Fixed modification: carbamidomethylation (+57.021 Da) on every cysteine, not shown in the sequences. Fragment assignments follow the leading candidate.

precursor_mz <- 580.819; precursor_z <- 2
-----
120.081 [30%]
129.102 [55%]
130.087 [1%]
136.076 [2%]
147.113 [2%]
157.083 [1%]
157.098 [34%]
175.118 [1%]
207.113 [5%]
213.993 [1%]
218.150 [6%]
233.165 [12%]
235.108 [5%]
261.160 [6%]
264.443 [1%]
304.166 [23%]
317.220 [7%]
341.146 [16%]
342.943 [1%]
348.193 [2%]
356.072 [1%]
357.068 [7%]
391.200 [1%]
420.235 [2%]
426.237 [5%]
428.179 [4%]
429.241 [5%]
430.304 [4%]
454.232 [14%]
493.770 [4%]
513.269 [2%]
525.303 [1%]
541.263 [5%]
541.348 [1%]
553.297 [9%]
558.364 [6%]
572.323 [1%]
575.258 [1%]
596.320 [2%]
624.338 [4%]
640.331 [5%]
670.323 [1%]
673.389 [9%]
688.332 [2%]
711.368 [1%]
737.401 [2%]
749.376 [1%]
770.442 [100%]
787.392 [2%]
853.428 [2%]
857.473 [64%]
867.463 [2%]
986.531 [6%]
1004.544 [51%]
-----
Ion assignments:
imm. F 120.081
a1+ 129.102
y1-NH3+ 130.087
y1+ 147.113
b1+ 157.098
int FS-CO 207.113
y2+ 218.150
int FS 235.108
b2+ 304.166
y3+ 317.220
int PDQ 341.146
b3+ 391.200
y8-H2O++ 420.235
int SPDQ 428.179
y8++ 429.241
y4+ 430.304
int PDQI 454.232
y9-H2O++ 493.770
int PDQIV 553.297
y5+ 558.364
int PDQIVA 624.338
y6+ 673.389
y7+ 770.442
y8+ 857.473
y9-H2O+ 986.531
y9+ 1004.544
Suggested sequence: [Carbamyl]-IFSPDQIVAK
Confidence: highly likely
Monoisotopic mass: 1159.6237 Da
Observed mass: 1159.623 Da

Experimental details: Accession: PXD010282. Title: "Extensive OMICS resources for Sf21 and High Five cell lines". Species listed for the study: Spodoptera frugiperda and Trichoplusia ni. The sample: strain: High Five; material: cells; extract: tryptic peptides, high pH reversed-phase prefractionated; method: MaxQuant Andromeda peak list, HCD FTMS. For digestion, trypsin was used. These are deconvoluted peaks, so an ion of higher charge, the precursor included, can appear at its 1+ m/z.